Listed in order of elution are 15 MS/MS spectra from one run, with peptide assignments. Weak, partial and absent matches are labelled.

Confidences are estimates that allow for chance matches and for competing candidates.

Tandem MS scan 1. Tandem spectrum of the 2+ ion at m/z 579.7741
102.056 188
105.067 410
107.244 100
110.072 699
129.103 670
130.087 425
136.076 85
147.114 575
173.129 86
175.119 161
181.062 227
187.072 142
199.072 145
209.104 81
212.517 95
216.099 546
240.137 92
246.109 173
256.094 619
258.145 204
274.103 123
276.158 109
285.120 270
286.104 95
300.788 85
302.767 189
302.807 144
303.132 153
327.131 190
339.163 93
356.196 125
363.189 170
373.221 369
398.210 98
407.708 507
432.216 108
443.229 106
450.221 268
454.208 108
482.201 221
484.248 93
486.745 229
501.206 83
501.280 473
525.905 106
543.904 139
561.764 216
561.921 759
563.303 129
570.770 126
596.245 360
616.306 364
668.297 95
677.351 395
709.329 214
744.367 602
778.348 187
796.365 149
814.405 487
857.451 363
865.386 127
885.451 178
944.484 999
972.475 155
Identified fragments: y1 = 147.114 | y2 = 276.158 | y3 = 363.189 | y4 = 450.221 | y5 = 563.303 | y6 = 677.351 | y7 = 814.405 | y7(2+) = 407.708 | y8 = 885.451 | y8(2+) = 443.229 | y9 = 972.475 | y9(2+) = 486.745 | b2 = 187.072 | b3 = 274.103 | b5 = 482.201 | b6 = 596.245 | b7 = 709.329 | b8 = 796.365 | y1-H2O = 129.103 | y1-NH3 = 130.087 | y2-H2O = 258.145 | y4-H2O = 432.216 | b3-H2O = 256.094 | b4-H2O = 327.131 | b8-H2O = 778.348 | b9-H2O = 865.386 | a3 = 246.109 | a5 = 454.208 | prec-H2O(2+) = 570.770 | internal AH = 209.104 | E immonium = 102.056 | H immonium = 110.072
Putative peptide: (+27.99)-SASAHNLSSEK
Conf.: 85%
Competing matches: other (15%)
PTMs: formylation on the N-terminus | Monoisotopic mass: 1157.5313 Da | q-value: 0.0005

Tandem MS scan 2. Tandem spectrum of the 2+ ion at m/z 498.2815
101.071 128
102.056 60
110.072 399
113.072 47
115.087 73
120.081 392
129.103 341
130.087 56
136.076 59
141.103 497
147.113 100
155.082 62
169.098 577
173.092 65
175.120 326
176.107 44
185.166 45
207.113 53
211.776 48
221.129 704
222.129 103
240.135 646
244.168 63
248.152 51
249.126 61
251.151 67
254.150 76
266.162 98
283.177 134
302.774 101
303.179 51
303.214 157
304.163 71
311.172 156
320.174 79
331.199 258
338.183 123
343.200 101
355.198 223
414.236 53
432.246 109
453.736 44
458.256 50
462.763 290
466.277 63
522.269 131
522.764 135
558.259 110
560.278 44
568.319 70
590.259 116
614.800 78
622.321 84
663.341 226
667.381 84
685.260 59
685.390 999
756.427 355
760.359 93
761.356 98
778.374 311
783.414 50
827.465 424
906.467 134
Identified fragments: y1 = 147.113 | y3 = 331.199 | y4 = 432.246 | y6 = 685.390 | y6(2+) = 343.200 | y7 = 756.427 | y8 = 827.465 | y8(2+) = 414.236 | y9(2+) = 462.763 | b2 = 169.098 | b3 = 240.135 | b4 = 311.172 | y1-H2O = 129.103 | y1-NH3 = 130.087 | y6-H2O = 667.381 | a2 = 141.103 | a4 = 283.177 | internal PK(+27.99) = 254.150 | internal PK(+27.99)T = 355.198
Putative peptide: APAAPK(+27.99)TPSK
Conf.: 90%
PTMs: formylation on K6 | Monoisotopic mass: 994.5447 Da | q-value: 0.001

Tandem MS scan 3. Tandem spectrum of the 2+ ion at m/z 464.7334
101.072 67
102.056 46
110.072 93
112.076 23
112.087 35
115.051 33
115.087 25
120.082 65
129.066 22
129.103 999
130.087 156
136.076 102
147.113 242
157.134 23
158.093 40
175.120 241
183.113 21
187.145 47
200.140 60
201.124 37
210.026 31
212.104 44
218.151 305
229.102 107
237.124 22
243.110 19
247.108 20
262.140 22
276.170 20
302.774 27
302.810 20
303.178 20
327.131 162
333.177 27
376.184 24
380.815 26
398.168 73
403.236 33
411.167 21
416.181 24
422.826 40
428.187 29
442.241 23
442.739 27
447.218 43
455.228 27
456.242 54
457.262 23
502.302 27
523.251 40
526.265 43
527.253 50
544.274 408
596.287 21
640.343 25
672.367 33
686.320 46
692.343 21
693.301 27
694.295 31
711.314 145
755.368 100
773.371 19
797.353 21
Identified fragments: y1 = 147.113 | y2 = 218.151 | y3 = 333.177 | y4 = 447.218 | y5 = 544.274 | y6 = 672.367 | b5 = 596.287 | b6 = 711.314 | y1-H2O = 129.103 | y1-NH3 = 130.087 | y2-H2O = 200.140 | y2-NH3 = 201.124 | y5-H2O = 526.265 | y5-NH3 = 527.253 | b6-H2O = 693.301 | b6-NH3 = 694.295 | a2 = 229.102 | internal PND = 327.131 | internal PNDA = 398.168 | internal KPND = 455.228
Putative peptide: C(+39.99)IKPNDAK
Conf.: 75%
Competing matches: other (25%)

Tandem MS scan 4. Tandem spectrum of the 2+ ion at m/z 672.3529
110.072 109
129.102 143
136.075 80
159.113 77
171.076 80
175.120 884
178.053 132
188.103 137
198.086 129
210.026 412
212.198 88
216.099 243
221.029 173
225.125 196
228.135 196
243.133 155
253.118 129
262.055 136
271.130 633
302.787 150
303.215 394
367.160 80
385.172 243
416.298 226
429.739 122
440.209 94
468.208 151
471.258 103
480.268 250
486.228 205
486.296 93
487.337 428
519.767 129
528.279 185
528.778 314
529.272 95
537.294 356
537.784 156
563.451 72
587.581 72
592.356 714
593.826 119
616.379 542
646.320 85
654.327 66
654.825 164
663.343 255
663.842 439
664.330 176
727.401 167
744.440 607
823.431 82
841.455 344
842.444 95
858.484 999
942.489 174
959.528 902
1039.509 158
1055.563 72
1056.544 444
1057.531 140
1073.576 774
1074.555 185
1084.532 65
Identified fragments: y1 = 175.120 | y2 = 303.215 | y3 = 416.298 | y4 = 487.337 | y5 = 616.379 | y6 = 744.440 | y7 = 858.484 | y7(2+) = 429.739 | y8 = 959.528 | y8(2+) = 480.268 | y9 = 1073.576 | y9(2+) = 537.294 | y10(2+) = 593.826 | b2 = 271.130 | b3 = 385.172 | b4 = 486.228 | y6-NH3 = 727.401 | y7-NH3 = 841.455 | y8-H2O(2+) = 471.258 | y9-H2O = 1055.563 | y9-NH3 = 1056.544 | y9-H2O(2+) = 528.279 | y9-NH3(2+) = 528.778 | b2-H2O = 253.118 | b3-H2O = 367.160 | b4-H2O = 468.208 | a2 = 243.133 | prec-H2O(2+) = 663.343 | prec-NH3(2+) = 663.842 | internal NT-CO = 188.103 | internal NT = 216.099 | internal IN = 228.135
Putative peptide: (+27.99)-EINTNQEALKR
Conf.: 90%
PTMs: formylation on the N-terminus | Monoisotopic mass: 1342.6841 Da | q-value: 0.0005

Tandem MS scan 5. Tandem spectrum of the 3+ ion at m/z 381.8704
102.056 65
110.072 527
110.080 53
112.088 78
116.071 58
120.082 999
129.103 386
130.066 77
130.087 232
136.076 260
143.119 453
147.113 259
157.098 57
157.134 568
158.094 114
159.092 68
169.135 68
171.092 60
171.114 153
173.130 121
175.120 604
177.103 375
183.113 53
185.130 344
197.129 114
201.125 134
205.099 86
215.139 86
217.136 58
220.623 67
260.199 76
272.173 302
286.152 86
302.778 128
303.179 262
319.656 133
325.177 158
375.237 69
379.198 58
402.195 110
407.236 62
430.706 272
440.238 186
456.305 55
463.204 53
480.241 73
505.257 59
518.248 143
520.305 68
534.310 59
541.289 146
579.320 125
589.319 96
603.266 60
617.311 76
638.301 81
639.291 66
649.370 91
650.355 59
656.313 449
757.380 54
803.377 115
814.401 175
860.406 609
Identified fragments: y1 = 175.120 | y2 = 303.179 | y3 = 440.238 | y3(2+) = 220.623 | y4 = 541.289 | y5 = 656.313 | y6 = 803.377 | y6(2+) = 402.195 | y7 = 860.406 | y7(2+) = 430.706 | y8(2+) = 480.241 | b2 = 185.130 | y1-NH3 = 158.094 | y2-NH3 = 286.152 | y5-H2O = 638.301 | y5-NH3 = 639.291 | y5-H2O(2+) = 319.656 | a2 = 157.134 | internal VG-CO = 129.103 | internal AV-CO = 143.119 | internal VG = 157.098 | internal AV = 171.114 | internal GF-CO = 177.103 | internal GF = 205.099 | H immonium = 110.072 | R-NH3 immonium = 112.088 | F immonium = 120.082
Putative peptide: LAVGFS(+27.99)THQR
Conf.: 90%
PTMs: formylation on S6 | Monoisotopic mass: 1142.5833 Da | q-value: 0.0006

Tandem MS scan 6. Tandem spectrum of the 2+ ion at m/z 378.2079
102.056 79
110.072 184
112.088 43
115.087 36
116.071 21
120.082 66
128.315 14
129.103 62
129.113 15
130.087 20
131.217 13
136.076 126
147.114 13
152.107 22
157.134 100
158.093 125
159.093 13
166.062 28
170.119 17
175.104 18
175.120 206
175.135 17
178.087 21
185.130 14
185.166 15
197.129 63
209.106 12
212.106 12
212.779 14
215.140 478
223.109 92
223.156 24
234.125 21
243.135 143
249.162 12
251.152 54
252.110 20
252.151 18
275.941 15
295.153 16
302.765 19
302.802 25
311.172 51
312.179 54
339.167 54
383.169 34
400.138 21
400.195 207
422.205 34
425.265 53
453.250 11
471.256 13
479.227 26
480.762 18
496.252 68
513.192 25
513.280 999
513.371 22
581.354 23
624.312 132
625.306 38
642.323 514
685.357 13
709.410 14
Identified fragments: y1 = 175.120 | y4 = 400.195 | y5 = 513.280 | y6 = 642.323 | b2 = 243.135 | y1-NH3 = 158.093 | y4-NH3 = 383.169 | y5-NH3 = 496.252 | y6-H2O = 624.312 | a2 = 215.140 | internal LD(-18.01)AG = 339.167 | E immonium = 102.056 | R-NH3 immonium = 112.088 | R immonium = 129.113
Putative peptide: LELD(-18.01)AGR
Conf.: 85%
Competing matches: other (15%)
PTMs: dehydration on D4 | Monoisotopic mass: 754.3974 Da | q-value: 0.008

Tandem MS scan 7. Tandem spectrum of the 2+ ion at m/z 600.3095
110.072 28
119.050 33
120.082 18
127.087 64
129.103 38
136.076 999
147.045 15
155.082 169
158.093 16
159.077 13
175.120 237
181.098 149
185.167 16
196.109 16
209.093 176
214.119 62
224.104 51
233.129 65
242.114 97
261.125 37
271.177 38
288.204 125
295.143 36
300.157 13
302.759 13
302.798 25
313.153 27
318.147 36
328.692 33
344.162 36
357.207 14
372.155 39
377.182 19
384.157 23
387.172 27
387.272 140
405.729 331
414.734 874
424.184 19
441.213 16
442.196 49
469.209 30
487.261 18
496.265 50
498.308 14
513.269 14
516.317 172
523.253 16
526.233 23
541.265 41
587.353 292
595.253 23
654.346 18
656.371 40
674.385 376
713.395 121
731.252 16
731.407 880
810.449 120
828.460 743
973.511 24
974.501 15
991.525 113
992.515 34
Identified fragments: y1 = 175.120 | y2 = 288.204 | y3 = 387.272 | y4 = 516.317 | y5 = 587.353 | y6 = 674.385 | y7 = 731.407 | y8 = 828.460 | y8(2+) = 414.734 | y9 = 991.525 | y9(2+) = 496.265 | b2 = 209.093 | b3 = 372.155 | b4 = 469.209 | b5 = 526.233 | y1-NH3 = 158.093 | y2-NH3 = 271.177 | y4-H2O = 498.308 | y6-H2O = 656.371 | y6-H2O(2+) = 328.692 | y7-H2O = 713.395 | y8-H2O = 810.449 | y8-H2O(2+) = 405.729 | y9-H2O = 973.511 | y9-NH3 = 974.501 | y9-H2O(2+) = 487.261 | b6-H2O = 595.253 | a2 = 181.098 | a3 = 344.162 | a4 = 441.213 | internal PG-CO = 127.087 | internal PG = 155.082 | internal SA = 159.077 | internal PGS-H2O = 224.104 | internal PY-CO = 233.129 | internal PGS = 242.114 | internal PY = 261.125 | internal AEV = 300.157 | internal PGSA = 313.153 | internal YPG = 318.147 | internal PGSAE = 442.196 | internal PGSAEV = 541.265 | Y immonium = 136.076
Putative peptide: (-18.01)-EPYPGSAEVIR
Conf.: 75%
Competing matches: other (25%)

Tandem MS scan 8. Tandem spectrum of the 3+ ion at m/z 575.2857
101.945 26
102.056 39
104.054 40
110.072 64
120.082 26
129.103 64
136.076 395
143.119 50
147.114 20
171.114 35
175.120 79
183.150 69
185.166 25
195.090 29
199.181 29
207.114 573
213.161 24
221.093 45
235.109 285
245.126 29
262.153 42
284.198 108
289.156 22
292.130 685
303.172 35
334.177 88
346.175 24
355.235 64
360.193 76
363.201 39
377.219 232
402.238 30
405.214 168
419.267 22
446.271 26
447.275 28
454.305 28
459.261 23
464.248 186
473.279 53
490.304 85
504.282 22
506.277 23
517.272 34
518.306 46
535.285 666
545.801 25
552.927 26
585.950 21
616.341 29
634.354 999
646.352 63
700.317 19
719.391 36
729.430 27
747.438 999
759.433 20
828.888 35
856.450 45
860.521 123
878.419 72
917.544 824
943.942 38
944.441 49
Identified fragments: y1 = 175.120 | y2 = 262.153 | y4 = 506.277 | y5(2+) = 303.172 | y6 = 719.391 | y6(2+) = 360.193 | y7 = 856.450 | y2-NH3 = 245.126 | a2 = 183.150 | M immonium = 104.054 | H immonium = 110.072
Putative peptide: PLNDNQWHNVMISR
Conf.: 70%
Competing matches: other (30%)

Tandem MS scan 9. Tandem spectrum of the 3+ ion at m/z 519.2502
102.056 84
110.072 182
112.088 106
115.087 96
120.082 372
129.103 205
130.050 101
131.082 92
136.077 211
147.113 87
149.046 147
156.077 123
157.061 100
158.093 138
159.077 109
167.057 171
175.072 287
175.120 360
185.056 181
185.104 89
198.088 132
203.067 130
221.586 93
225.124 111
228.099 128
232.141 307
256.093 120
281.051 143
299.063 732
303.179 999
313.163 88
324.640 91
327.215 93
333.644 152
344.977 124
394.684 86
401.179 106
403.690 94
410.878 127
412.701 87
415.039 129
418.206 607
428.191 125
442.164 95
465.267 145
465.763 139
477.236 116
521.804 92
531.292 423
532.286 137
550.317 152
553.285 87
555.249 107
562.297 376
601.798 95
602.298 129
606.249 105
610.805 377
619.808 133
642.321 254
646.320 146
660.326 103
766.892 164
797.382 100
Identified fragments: y1 = 175.120 | y2 = 232.141 | y3 = 303.179 | y4 = 442.164 | y4(2+) = 221.586 | y5 = 555.249 | y7 = 797.382 | b2 = 203.067 | y1-NH3 = 158.093 | y6-H2O(2+) = 333.644 | b2-H2O = 185.056 | b3-H2O = 256.093 | a2 = 175.072 | E immonium = 102.056 | R-NH3 immonium = 112.088
Putative peptide: DSADTLRLELDAGR with an aluminium ion in place of three protons (+23.958 Da); the site is not settled
Conf.: 90%

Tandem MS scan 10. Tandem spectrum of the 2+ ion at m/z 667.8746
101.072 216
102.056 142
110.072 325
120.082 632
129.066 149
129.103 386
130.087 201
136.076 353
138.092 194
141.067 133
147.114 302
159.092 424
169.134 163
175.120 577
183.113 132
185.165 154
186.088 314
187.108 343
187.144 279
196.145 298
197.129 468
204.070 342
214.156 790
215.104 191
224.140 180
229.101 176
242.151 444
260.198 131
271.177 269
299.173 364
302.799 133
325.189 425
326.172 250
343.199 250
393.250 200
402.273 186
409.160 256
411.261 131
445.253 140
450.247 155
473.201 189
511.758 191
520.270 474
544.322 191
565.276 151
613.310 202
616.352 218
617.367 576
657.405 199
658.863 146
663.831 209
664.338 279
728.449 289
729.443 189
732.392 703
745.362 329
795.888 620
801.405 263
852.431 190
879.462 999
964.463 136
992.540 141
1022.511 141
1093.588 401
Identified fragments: y1 = 147.114 | y2 = 260.198 | y4 = 402.273 | y6 = 617.367 | y7 = 732.392 | y8 = 879.462 | y9 = 992.540 | y10 = 1093.588 | b2 = 242.151 | b3 = 343.199 | y1-H2O = 129.103 | y1-NH3 = 130.087 | b2-H2O = 224.140 | b3-H2O = 325.189 | b3-NH3 = 326.172 | a1 = 101.072 | a2 = 214.156 | prec-H2O(2+) = 658.863 | F immonium = 120.082
Putative peptide: QLTIFN(+0.98)SQAAIK
Conf.: 98%
PTMs: deamidation on N6 | Monoisotopic mass: 1333.7242 Da | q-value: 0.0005

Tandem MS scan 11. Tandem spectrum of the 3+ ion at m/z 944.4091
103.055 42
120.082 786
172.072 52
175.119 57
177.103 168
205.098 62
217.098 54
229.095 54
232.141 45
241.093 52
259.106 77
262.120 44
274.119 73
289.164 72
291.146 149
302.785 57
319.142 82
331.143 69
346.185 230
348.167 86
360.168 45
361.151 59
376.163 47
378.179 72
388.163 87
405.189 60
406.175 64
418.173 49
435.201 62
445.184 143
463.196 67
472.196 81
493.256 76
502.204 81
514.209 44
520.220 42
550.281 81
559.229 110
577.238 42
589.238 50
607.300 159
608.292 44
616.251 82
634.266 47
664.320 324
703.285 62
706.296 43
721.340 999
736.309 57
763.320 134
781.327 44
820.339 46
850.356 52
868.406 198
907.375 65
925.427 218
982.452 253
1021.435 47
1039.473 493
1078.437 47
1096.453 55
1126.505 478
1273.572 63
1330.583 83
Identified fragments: no assignments
Putative peptide: no confident match

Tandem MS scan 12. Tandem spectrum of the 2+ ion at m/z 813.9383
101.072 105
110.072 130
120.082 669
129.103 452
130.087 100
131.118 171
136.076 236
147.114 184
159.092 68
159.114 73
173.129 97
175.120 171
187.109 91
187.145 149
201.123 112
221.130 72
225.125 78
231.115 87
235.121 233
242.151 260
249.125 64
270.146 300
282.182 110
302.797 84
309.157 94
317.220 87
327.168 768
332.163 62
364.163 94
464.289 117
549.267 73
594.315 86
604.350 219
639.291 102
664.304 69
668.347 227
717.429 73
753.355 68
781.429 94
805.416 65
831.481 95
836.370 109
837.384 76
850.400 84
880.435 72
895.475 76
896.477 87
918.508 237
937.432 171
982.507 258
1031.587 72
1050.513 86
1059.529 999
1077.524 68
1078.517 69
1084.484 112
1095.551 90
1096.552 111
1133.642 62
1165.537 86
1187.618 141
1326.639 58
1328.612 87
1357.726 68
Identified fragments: y1 = 175.120 | y8 = 1059.529 | y9 = 1187.618 | y9(2+) = 594.315 | y11 = 1357.726 | b2 = 270.146 | b3 = 327.168 | b3-H2O = 309.157 | a2 = 242.151 | prec-NH3(2+) = 805.416 | Q immonium = 101.072 | F immonium = 120.082 | Y immonium = 136.076
Putative peptide: (+27.99)-LQGLKPNSLYYFR
Conf.: 35%
Competing matches: other (65%)

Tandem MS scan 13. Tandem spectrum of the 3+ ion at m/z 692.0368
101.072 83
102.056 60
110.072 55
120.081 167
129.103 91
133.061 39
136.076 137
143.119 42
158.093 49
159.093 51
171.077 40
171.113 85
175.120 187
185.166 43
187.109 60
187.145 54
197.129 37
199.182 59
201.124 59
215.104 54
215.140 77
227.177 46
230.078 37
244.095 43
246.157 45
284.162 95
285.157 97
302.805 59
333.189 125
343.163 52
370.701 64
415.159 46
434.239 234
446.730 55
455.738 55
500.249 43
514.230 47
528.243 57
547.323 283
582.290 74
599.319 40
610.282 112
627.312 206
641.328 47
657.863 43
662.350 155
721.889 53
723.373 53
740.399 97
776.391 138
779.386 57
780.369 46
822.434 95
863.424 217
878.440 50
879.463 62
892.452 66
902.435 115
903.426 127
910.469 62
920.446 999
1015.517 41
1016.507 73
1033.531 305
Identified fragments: y1 = 175.120 | y2 = 246.157 | y3 = 333.189 | y4 = 434.239 | y5 = 547.323 | y6 = 662.350 | y7 = 776.391 | y8 = 863.424 | y9 = 920.446 | y10 = 1033.531 | b2 = 215.104 | b3 = 343.163 | b5 = 514.230 | b6 = 627.312 | b7 = 740.399 | y1-NH3 = 158.093 | y9-H2O = 902.435 | y9-NH3 = 903.426 | y10-H2O = 1015.517 | y10-NH3 = 1016.507 | b6-NH3 = 610.282 | b7-NH3 = 723.373 | b9-H2O = 910.469 | a2 = 187.109 | a6 = 599.319 | internal GI-CO = 143.119 | internal GI = 171.113 | internal TL-CO = 187.145 | internal TL-H2O = 197.129 | internal II-CO = 199.182 | internal IS = 201.124 | internal TL = 215.140 | internal II = 227.177 | internal ND = 230.078 | internal DQ = 244.095 | internal NGI = 285.157 | internal DQNG = 415.159 | Q immonium = 101.072
Putative peptide: VDQNGIISTLLGSNDLTSAR
Conf.: 99%
PTMs: none | Monoisotopic mass: 2073.0702 Da | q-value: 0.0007

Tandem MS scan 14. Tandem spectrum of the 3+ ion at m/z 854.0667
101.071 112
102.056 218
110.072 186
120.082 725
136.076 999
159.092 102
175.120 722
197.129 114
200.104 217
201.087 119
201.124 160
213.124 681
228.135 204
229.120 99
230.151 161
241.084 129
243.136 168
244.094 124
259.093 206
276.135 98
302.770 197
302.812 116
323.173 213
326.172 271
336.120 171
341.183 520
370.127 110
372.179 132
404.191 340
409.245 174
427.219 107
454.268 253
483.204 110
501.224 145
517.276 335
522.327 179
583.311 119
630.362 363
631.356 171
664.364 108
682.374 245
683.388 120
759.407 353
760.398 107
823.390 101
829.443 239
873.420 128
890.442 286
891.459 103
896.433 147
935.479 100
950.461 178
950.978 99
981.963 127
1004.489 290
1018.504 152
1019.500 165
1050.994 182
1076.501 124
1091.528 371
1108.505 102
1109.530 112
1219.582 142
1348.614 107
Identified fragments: y1 = 175.120 | y3 = 404.191 | y4 = 517.276 | y5 = 630.362 | y6 = 759.407 | y7 = 890.442 | y8 = 1004.489 | y9 = 1091.528 | y10 = 1219.582 | y11 = 1348.614 | b2 = 213.124 | b3 = 341.183 | b4 = 454.268 | b5 = 583.311 | y7-NH3 = 873.420 | b3-H2O = 323.173 | b7-H2O = 823.390 | internal LEE = 372.179 | internal LEEE = 501.224 | Q immonium = 101.071 | E immonium = 102.056
Putative peptide: (+27.99)-IAQLEEELEEEQSNMELLNDR
Conf.: 85%
Competing matches: other (15%)
PTMs: formylation on the N-terminus | Monoisotopic mass: 2559.1646 Da | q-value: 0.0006

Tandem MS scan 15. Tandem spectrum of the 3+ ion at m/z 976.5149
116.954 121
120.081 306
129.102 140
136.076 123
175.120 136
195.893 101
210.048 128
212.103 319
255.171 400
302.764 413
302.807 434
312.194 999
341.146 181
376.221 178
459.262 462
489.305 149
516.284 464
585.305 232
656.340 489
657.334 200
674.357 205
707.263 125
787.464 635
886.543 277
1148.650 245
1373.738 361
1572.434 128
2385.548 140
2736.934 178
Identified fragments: y3 = 376.221 | y4 = 489.305 | y8 = 787.464 | y9 = 886.543 | y13 = 1373.738 | b2 = 255.171 | b3 = 312.194 | b4 = 459.262 | b5 = 516.284 | b7 = 674.357 | y1-H2O = 129.102 | b6-H2O = 585.305 | b7-H2O = 656.340 | internal PN = 212.103 | internal NPE = 341.146 | F immonium = 120.081
Putative peptide: (+27.99)-LLGFGSALLDNVDPNPENFVGAGIIQTK
Conf.: 40%
Competing matches: other (60%)

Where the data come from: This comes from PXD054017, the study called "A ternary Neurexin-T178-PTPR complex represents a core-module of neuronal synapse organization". Organisms in this study: Mus musculus and Rattus norvegicus. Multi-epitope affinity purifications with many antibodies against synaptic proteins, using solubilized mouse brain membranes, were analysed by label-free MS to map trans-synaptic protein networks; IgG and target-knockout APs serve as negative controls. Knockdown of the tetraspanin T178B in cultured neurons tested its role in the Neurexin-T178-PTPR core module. Proteins were cut into peptides with trypsin. Fragmented by HCD.